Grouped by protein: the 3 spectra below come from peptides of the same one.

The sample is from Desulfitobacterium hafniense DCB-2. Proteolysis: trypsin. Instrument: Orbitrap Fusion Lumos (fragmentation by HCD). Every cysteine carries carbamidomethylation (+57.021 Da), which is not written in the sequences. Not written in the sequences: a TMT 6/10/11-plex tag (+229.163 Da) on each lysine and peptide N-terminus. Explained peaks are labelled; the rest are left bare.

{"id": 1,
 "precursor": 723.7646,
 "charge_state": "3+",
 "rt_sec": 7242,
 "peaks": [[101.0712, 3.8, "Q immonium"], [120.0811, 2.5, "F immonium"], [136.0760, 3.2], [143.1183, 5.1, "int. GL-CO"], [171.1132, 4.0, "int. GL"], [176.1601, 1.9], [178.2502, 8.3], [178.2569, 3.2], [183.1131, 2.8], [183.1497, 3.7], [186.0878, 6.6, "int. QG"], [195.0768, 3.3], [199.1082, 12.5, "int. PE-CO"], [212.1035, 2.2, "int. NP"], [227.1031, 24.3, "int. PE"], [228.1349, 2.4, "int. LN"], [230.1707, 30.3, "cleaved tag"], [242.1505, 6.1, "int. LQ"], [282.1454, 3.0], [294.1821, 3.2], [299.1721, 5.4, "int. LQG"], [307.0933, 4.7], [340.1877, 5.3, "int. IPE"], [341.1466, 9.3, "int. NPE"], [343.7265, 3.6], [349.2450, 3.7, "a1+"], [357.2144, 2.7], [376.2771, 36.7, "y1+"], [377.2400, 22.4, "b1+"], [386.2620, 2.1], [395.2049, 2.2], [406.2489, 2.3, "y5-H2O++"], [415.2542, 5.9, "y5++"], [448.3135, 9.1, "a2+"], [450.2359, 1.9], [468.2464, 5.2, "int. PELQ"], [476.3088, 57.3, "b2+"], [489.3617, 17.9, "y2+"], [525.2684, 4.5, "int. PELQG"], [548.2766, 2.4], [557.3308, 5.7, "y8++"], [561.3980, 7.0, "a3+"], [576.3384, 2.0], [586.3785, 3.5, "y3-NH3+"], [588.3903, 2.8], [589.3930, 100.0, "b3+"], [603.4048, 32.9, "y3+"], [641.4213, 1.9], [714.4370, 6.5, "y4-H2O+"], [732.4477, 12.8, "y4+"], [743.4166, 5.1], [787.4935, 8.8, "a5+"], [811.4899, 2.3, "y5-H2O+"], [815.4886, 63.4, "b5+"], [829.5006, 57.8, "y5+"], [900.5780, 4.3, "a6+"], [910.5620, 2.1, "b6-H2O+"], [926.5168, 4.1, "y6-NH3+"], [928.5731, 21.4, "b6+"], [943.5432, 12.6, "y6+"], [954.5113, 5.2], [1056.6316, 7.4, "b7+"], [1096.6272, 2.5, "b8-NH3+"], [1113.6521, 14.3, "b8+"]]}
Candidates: {"FVIPELQGLNPENLK": 0.99}

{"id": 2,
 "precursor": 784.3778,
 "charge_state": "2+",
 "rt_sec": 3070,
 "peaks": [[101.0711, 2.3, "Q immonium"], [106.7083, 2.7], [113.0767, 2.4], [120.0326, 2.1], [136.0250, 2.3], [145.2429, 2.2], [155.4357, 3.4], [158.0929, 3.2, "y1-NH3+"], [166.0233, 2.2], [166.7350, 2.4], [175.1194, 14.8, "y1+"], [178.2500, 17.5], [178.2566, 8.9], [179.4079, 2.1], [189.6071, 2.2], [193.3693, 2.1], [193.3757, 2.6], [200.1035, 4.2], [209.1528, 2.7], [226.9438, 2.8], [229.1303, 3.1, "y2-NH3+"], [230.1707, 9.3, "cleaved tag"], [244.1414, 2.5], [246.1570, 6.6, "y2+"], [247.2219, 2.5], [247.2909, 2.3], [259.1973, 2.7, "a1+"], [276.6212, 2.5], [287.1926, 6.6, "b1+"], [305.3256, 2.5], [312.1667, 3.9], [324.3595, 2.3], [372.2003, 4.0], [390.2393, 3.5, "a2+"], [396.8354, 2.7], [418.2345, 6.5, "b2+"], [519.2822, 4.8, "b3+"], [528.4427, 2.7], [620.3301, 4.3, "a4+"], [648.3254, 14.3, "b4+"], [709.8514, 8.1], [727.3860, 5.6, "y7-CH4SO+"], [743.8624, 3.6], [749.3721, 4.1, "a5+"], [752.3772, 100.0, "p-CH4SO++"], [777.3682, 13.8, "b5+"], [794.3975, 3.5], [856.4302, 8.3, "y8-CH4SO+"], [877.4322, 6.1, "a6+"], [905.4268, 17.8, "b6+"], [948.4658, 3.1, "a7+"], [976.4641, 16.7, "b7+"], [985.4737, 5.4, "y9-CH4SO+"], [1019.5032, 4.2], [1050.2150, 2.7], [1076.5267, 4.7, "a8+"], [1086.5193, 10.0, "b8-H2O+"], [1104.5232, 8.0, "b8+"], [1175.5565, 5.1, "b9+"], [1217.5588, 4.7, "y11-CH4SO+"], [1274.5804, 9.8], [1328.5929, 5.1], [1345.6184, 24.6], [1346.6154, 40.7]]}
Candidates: {"GMTEEQAQAM(ox)AR": 0.99}

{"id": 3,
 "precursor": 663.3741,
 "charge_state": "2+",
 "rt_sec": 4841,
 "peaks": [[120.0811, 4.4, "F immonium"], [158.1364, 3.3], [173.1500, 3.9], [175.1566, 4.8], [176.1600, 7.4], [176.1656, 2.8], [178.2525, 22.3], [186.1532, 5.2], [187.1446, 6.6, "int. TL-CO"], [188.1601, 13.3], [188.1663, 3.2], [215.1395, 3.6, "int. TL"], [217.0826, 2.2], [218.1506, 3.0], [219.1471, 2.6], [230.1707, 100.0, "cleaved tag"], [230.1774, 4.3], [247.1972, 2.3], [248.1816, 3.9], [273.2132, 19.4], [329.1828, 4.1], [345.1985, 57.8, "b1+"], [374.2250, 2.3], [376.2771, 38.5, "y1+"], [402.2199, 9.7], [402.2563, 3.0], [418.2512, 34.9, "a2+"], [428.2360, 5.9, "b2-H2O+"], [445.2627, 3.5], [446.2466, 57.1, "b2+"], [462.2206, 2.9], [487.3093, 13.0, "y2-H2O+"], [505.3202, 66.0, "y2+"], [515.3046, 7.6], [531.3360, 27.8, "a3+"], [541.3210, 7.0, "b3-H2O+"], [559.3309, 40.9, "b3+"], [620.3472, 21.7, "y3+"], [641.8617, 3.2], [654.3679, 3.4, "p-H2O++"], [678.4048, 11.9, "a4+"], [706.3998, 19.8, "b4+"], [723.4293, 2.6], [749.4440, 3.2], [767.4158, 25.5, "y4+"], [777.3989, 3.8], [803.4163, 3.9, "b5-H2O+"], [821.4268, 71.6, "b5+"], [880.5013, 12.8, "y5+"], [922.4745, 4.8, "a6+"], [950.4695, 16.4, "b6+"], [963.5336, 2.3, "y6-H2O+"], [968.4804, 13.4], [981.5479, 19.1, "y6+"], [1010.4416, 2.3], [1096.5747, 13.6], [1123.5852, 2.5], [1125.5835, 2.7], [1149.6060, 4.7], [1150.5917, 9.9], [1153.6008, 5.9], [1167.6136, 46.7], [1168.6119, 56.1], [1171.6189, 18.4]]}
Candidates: {"DTLFDEK": 0.99}

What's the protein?
Putative aminopeptidase (Dhaf_2391, B8FTI6).

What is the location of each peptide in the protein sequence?
GMTEEQAQAMAR (68-79), DTLFDEK (296-302), FVIPELQGLNPENLK (356-370).

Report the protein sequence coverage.
Sequence coverage: 34/370 residues, 9%.